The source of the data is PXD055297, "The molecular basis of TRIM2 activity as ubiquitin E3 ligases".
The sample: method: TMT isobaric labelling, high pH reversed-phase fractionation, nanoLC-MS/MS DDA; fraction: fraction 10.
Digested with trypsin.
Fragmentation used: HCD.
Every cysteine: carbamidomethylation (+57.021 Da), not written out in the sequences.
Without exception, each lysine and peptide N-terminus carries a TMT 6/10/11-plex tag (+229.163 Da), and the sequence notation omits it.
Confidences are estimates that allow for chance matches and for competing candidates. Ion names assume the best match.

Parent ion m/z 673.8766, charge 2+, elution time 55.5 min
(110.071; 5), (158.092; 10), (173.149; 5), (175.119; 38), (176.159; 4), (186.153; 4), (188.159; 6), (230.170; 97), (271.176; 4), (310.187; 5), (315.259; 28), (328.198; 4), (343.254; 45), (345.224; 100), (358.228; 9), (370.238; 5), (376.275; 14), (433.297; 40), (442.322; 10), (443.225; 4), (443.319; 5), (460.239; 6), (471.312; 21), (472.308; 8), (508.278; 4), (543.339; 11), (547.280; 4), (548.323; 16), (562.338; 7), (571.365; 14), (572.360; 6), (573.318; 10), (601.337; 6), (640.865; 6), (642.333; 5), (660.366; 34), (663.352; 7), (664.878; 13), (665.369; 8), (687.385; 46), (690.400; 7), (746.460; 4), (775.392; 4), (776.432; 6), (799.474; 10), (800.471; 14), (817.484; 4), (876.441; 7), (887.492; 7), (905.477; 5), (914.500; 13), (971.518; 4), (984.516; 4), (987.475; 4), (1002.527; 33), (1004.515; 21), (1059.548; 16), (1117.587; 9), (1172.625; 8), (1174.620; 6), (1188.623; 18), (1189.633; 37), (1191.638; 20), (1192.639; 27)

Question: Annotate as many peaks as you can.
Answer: 158.092 y1-NH3 | 175.119 y1 | 230.170 whole tag | 271.176 y2-NH3 | 315.259 a1 | 328.198 y3-NH3 | 343.254 b1 | 345.224 y3 | 443.225 y4-NH3 | 443.319 a2 | 471.312 b2 | 547.280 y5 | 572.360 b3 | 660.366 y6 | 664.878 precursor-H2O 2+ | 665.369 precursor-NH3 2+ | 687.385 b4 | 775.392 y7 | 800.471 b5 | 876.441 y8 | 984.516 b7-H2O | 987.475 y9-NH3 | 1002.527 b7 | 1059.548 b8 | 1172.625 b9

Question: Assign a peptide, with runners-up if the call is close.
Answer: LQTDLSDGLR [0.99]

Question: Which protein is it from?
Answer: Filamin-A (FLNA, P21333, Homo sapiens), residues 67 to 76; the same sequence is also encoded elsewhere (other genes: 3).

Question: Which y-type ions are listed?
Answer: y1, y3, y5, y6, y7 and y8.